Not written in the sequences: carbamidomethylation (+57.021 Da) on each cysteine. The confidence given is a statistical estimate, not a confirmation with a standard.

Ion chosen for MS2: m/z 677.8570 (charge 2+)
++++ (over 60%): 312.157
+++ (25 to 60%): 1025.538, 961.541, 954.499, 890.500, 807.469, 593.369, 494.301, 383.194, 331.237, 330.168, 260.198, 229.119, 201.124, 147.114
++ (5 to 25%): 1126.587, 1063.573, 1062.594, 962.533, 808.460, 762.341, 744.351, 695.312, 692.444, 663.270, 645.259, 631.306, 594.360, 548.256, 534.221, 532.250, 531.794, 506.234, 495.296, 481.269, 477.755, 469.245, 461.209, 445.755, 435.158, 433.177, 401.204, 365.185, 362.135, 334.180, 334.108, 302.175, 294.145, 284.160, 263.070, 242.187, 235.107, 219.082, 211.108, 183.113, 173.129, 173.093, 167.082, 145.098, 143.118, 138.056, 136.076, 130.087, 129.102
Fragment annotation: 129.102 [y1-H2O]; 130.087 [y1-NH3]; 136.076 [Imm-Y]; 145.098 [internal TA-CO]; 147.114 [y1]; 173.093 [internal TA]; 201.124 [a2]; 211.108 [b2-H2O]; 219.082 [internal AM(ox)]; 229.119 [b2]; 235.107 [internal YA]; 242.187 [y2-H2O]; 260.198 [y2]; 263.070 [internal M(ox)D]; 302.175 [a3]; 312.157 [b3-H2O]; 330.168 [b3]; 331.237 [y3]; 334.108 [internal AM(ox)D]; 334.180 [internal VYA]; 383.194 [b4-H2O]; 401.204 [b4]; 433.177 [internal AM(ox)DV]; 435.158 [internal TAM(ox)D]; 445.755 [y8-CH4SO^2]; 461.209 [internal M(ox)DVV]; 469.245 [y8-NH3^2]; 477.755 [y8^2]; 494.301 [y4]; 593.369 [y5]; 645.259 [b6-H2O]; 663.270 [b6]; 692.444 [y6]; 762.341 [b7]; 807.469 [y7]; 890.500 [y8-CH4SO]; 954.499 [y8]; 961.541 [y9-CH4SO]; 1025.538 [y9]; 1062.594 [y10-CH4SO]; 1126.587 [y10]
Leading candidate: (fo)-TVTAM(ox)DVVYALK - 0.90
Monoisotopic mass: 1353.6850 Da; Mass error: +10.7 ppm; Share of listed intensity explained: 82%; Protein match: Histone H4 (H4C1, P62805); Protein positions: 81-92; Organism: Homo sapiens; Stretches of unproven order: T1-V2

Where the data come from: The sample material stems from Homo sapiens. Sample conditions: material: kidney biopsy, formalin-fixed paraffin-embedded; clinical group: focal segmental glomerulosclerosis (children). Peptides were generated by digestion with trypsin. Instrument: Q Exactive HF, HCD.